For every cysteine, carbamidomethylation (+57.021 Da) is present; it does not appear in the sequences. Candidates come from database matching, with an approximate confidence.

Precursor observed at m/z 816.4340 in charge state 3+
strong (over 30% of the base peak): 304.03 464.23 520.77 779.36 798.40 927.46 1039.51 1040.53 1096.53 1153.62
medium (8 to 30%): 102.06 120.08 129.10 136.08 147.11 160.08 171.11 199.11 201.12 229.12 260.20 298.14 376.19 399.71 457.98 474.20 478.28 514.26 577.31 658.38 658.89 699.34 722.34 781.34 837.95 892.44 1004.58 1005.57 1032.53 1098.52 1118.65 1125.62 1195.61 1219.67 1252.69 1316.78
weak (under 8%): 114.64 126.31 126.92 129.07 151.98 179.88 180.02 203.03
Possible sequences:
* RLEDANVELLVVGFLGEDSMLK	99%
Chemical formula: C108H179N27O35S
Calculated monoisotopic mass: 2446.2778 Da
Error: +1.0 ppm
Precursor neutral mass: 2446.280 Da
Fragment ions: 147.11 is y1 +K; 260.20 is y2 +L; 478.28 is y4 +SM; 722.34 is y6 +ED; 779.36 is y7 +G; 892.44 is y8 +L; 1039.51 is y9 +F; 1096.53 is y10 +G; 1195.61 is y11 +V; 514.26 is b4; 699.34 is b6 +AN; 798.40 is b7 +V; 399.71 is b7²⁺; 927.46 is b8 +E; 464.23 is b8²⁺; 1040.53 is b9 +L; 520.77 is b9²⁺; 1153.62 is b10 +L; 577.31 is b10²⁺; 1252.69 is b11 +V; 129.10 is y1-H2O; 1125.62 is a10; 171.11 is int. LG; 201.12 is int. VE-CO; 229.12 is int. VE; 102.06 is imm. E; 120.08 is imm. F

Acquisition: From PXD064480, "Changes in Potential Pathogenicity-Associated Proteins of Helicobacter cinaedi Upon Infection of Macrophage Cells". This sample is of Helicobacter cinaedi CCUG 18818 = ATCC BAA-847 origin. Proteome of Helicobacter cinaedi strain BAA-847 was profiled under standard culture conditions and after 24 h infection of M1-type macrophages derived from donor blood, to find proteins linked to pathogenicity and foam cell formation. Experimental condition: strain: ATCC BAA-847. The digesting enzyme was trypsin. The mass spectrometer was Q Exactive HF.